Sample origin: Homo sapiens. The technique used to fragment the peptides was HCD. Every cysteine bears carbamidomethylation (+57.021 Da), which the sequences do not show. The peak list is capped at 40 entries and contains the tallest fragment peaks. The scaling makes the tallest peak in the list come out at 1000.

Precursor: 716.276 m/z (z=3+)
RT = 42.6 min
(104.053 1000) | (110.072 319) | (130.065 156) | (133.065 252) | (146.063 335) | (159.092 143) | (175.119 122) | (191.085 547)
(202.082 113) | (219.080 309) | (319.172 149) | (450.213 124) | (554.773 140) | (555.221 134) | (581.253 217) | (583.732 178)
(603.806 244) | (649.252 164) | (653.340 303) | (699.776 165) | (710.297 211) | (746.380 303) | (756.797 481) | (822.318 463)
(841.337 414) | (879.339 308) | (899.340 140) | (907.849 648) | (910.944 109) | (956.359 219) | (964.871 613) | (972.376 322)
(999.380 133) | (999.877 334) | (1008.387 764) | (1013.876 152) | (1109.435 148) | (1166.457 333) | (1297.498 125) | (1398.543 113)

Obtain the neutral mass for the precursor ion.
M = (m/z − 1.00728) × 3 = 2145.806 Da.

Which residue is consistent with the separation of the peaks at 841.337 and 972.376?
The gap equals 131.039 and corresponds to methionine (M), which has a residue mass of 131.040.

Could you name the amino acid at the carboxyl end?
R, arginine.

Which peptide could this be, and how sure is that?
MSNGNMNTMGHMMEMMGSR
How sure: 99%
Could also be: none found

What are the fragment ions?
imm M	104.053
y18^2	1008.387
y16^2	907.849
y17^2	964.871
a2	191.085
y13^2	756.797
y14^2	822.318
y7	841.337
y18-NH3^2	999.877
y10	1166.457
y8	972.376
imm H	110.072
b2	219.080
y15^2	879.339
y17-NH3^2	956.359
y5	581.253
y6	710.297
y10^2	583.732
y12^2	699.776
y11^2	649.252
y3	319.172
y9	1109.435
y16-NH3^2	899.340
y9^2	555.221
y18-H2O^2	999.380
y11	1297.498
y4	450.213
y1	175.119
SN internal	202.082
y12	1398.543

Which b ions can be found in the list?
b2.

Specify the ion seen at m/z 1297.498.
The signal at m/z 1297.498 is annotated y11: the last 11 residues (MGHMMEMMGSR), charge 1+.

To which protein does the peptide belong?
Cyclic AMP-responsive element-binding protein 5 (CREB5, Q02930), residues 247 to 265.